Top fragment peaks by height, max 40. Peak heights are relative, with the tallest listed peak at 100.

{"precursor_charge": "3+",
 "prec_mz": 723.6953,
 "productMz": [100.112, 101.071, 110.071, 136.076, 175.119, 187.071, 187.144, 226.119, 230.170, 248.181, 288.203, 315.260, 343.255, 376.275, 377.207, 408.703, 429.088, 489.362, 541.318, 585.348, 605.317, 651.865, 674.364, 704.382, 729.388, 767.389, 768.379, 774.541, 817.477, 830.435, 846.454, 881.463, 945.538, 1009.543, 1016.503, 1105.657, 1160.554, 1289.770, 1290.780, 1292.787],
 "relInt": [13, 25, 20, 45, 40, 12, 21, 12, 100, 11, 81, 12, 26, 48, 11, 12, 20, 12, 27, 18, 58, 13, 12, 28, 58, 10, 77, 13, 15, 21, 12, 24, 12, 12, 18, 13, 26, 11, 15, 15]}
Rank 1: (tmt)-M(ox)LDYLQGSGETPQTDIR (0.99)
Modified residues: a TMT 6/10/11-plex tag on the N-terminus and oxidation on M1
Backbone bonds with an ion: 10 of 16
Measured neutral mass: 2168.064 Da
Order not fixed by the main ion series: L2-D3, G7-S8, G9-E10, P12-D15
Fragment assignments:
m/z 175.12: y1
m/z 288.20: y2
m/z 729.39: y6
m/z 830.44: y7
m/z 1016.50: y9
m/z 1160.55: y11
m/z 377.21: b1
m/z 605.32: b3
m/z 768.38: b4
m/z 881.46: b5
m/z 541.32: b3-CH4SO
m/z 704.38: b4-CH4SO
m/z 187.07: int GE
m/z 226.12: int PQ
m/z 101.07: imm(Q)
m/z 136.08: imm(Y)
m/z 230.17: cleaved tag

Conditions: This one is from Rattus norvegicus. The sample: strain: INS-1E; material: cell lysate; medium: Krebs-Ringer bicarbonate HEPES buffer; multiplexed conditions: high glucose 16.7 mM and low glucose 2.5 mM at 5, 30 and 60 min. The proteins were cleaved with trypsin. Source instrument: LTQ Orbitrap Elite.